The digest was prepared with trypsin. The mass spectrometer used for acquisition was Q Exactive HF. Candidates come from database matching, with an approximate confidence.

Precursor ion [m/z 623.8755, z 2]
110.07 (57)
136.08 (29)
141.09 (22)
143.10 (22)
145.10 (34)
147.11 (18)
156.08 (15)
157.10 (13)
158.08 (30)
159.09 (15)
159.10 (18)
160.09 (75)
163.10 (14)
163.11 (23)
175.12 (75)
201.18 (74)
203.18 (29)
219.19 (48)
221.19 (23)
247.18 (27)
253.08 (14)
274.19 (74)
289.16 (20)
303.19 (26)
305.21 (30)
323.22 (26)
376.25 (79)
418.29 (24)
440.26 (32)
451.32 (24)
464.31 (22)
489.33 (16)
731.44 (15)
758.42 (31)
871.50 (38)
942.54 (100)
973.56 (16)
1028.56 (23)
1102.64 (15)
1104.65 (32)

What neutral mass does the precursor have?
The value is 1245.736 Da, the product of (m/z − 1.00728) and 2.

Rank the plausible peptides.
[+304.2054]-AIGNALEVR [0.99]

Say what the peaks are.
y1	175.12
y2	274.19
y7	758.42
y8	871.50
b1	376.25
b2	489.33
b5	731.44
b7	973.56

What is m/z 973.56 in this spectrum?
m/z 973.56, ion b7, the first 7 residues (AIGNALE), charge 1+.

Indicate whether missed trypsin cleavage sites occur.
None present.

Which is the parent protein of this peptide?
Spermatogonial stem-cell renewal factor (C7M84_019389, A0A3R7P724), residues 644 to 652; number of other genes with the same peptide: 1.